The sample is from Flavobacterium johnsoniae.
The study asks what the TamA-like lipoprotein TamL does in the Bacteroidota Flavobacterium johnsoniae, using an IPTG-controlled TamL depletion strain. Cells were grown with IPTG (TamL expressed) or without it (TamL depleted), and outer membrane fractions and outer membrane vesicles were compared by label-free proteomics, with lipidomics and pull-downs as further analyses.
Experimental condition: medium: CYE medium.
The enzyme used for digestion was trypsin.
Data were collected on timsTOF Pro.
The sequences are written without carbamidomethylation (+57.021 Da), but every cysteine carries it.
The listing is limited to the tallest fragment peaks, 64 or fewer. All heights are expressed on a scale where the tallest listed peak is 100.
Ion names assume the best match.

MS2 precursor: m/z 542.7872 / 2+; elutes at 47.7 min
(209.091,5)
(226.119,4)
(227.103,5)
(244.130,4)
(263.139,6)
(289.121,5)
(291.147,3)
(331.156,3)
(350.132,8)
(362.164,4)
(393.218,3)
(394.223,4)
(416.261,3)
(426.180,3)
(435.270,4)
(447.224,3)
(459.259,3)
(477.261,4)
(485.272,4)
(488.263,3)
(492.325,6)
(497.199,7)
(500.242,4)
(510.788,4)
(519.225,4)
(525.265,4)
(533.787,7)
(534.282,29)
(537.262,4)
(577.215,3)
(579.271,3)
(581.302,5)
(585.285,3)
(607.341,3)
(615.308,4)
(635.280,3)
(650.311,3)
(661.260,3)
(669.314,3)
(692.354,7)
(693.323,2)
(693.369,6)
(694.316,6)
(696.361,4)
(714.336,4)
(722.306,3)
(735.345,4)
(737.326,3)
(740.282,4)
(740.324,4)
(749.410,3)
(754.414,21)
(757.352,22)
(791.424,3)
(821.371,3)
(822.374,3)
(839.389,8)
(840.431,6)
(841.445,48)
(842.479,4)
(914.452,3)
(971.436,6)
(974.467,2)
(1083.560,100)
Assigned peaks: 492.325 is y4, 607.341 is y5, 754.414 is y6, 841.445 is y7, 485.272 is y8 2+, 244.130 is b2, 331.156 is b3, 740.324 is b6, 839.389 is b7, 226.119 is b2-H2O, 227.103 is b2-NH3, 722.306 is b6-H2O, 821.371 is b7-H2O, 822.374 is b7-NH3, 533.787 is p-H2O 2+, 534.282 is p-NH3 2+, 350.132 is SFD internal, 497.199 is SFDF internal
Peptide call: DKSFDFVVK (prob. 99%)
Mods: none | Formula: C51H77N11O15 | Precursor error: -0.2 ppm | Intensity explained: 37% | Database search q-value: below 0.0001 | Protein: Large ribosomal subunit protein uL11 (rplK, A5FIK2) | Protein positions: 63-71 | Species: Flavobacterium johnsoniae